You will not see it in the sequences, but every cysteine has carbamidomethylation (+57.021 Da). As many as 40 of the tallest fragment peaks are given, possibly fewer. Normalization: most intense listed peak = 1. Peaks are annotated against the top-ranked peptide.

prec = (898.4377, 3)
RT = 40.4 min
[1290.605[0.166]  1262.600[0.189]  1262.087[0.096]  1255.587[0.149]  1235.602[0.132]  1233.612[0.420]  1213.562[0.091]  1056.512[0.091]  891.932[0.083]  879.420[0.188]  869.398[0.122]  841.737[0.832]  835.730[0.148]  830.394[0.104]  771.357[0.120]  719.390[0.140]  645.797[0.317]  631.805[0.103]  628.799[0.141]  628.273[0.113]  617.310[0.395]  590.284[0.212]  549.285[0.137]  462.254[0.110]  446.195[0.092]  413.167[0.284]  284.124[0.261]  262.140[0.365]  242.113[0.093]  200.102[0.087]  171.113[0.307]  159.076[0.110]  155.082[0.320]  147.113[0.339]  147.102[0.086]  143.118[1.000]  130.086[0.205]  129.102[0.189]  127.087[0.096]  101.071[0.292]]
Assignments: no assignments
Call: unknown
Neutral mass: 2692.291 Da

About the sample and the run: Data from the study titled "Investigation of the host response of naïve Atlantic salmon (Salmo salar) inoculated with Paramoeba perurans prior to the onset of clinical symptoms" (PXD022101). Origin (species): Salmo salar. The sample: material: blood serum. The proteins had been digested by trypsin. Mass spectrometer: Q Exactive. Fragmentation method: HCD.